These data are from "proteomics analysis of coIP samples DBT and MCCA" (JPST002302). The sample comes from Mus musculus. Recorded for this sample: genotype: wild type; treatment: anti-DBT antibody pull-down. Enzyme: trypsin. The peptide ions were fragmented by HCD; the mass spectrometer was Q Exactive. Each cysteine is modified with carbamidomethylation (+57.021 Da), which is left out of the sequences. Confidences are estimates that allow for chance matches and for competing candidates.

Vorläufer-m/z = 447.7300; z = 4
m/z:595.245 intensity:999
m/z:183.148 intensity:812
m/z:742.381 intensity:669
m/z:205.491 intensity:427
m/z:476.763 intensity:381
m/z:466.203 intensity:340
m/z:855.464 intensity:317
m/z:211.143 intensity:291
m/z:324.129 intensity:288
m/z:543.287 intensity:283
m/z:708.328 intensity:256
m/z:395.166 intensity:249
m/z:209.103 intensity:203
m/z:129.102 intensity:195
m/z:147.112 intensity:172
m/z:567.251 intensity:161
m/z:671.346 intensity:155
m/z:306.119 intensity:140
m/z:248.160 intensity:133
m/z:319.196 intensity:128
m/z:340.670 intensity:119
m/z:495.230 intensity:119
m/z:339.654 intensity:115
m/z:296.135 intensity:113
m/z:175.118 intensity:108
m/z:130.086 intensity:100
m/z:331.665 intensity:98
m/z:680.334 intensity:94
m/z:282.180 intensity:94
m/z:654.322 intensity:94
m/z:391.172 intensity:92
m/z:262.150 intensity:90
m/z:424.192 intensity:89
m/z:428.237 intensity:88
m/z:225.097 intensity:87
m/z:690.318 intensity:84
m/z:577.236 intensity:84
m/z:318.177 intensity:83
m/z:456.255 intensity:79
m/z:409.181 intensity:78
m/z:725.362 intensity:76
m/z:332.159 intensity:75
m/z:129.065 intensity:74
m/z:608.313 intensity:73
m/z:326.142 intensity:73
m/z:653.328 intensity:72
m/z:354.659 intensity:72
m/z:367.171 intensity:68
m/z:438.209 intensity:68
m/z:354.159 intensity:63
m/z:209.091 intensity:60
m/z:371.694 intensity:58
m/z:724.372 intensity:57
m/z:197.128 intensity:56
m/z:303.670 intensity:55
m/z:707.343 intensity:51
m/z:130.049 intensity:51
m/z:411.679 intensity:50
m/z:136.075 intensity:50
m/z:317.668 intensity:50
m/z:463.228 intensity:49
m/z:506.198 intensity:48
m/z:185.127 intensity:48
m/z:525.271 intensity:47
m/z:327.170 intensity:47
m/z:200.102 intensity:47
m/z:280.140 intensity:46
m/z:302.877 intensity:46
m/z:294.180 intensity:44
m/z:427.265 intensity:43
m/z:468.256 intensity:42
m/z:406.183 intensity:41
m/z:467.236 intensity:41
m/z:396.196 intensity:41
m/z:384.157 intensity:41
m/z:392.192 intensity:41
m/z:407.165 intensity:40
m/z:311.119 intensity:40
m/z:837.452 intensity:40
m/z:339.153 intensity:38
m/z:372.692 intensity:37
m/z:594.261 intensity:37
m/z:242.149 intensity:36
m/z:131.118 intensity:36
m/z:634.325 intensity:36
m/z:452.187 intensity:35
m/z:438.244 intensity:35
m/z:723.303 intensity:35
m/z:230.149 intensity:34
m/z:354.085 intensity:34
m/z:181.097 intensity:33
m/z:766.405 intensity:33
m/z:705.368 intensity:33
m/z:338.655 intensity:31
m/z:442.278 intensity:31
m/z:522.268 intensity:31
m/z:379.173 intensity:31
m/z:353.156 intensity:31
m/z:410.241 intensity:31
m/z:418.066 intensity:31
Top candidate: GQ[Deamidated]HAAEIQPLAQSHATK - high, 95%
Mass error: -3.0 ppm | Matched intensity: 72% | Bond coverage: 14 of 16 | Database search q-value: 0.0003 | From protein: Myoglobin (Mb, P04247) | Protein's organism: Mus musculus | Measured neutral mass: 1786.891 Da
Peaks accounted for: b6 at 595.245; internal-PL-CO at 183.148; y7 at 742.381; y9 2+ at 476.763; b5 at 466.203; y8 at 855.464; internal-PL at 211.143; b3 at 324.129; y5 at 543.287; b7 at 708.328; b4 at 395.166; internal-HA at 209.103; y1-H2O at 129.102; y1 at 147.112; a6 at 567.251; y6 at 671.346; b3-H2O at 306.119; y2 at 248.160; y3 at 319.196; a3 at 296.135; y1-NH3 at 130.086; a7 at 680.334; internal-PLA at 282.180; y6-NH3 at 654.322; internal-AQSH at 424.192; y8 2+ at 428.237; internal-SH at 225.097; b7-H2O at 690.318; b6-H2O at 577.236; y9 3+ at 318.177; y4 at 456.255; internal-Q[Deamidated]HAA at 409.181; y6-H2O at 653.328; a4 at 367.171; a5 at 438.209; y7 2+ at 371.694; y7-H2O at 724.372; internal-LA at 185.127; y5-H2O at 525.271; y6-H2O 2+ at 327.170; internal-AQ at 200.102; internal-HAA at 280.140; y8-H2O at 837.452; internal-IQ at 242.149; internal-PLAQSH at 634.325; y4-H2O at 438.244; y2-H2O at 230.149; internal-QSH at 353.156; internal-QPLA at 410.241